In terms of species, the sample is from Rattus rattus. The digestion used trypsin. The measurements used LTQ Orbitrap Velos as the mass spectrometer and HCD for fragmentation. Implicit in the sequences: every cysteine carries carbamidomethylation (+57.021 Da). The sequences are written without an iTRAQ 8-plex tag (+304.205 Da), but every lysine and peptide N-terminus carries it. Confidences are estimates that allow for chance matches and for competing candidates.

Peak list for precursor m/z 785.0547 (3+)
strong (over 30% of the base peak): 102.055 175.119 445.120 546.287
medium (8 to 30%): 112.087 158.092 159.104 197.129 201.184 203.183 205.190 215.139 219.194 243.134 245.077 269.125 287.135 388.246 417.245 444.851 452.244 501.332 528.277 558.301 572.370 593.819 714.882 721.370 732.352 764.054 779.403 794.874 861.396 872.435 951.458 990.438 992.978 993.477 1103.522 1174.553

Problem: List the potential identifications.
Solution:
1) M[Oxidation]LAEREEALEEADELER, probability 99%

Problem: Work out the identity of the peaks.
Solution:
mz,ion
102.06,imm(E)
112.09,imm(R-NH3)
158.09,y1-NH3
175.12,y1
215.14,internal LE-CO
243.13,internal LE
245.08,internal DE
287.14,y2-NH3
417.25,y3
452.24,b1
501.33,b2-CH4SO
528.28,y4-H2O
546.29,y4
572.37,b3-CH4SO
732.35,y6
794.87,y13²⁺
861.40,y7
951.46,y16²⁺
990.44,y8
1103.52,y9
1174.55,y10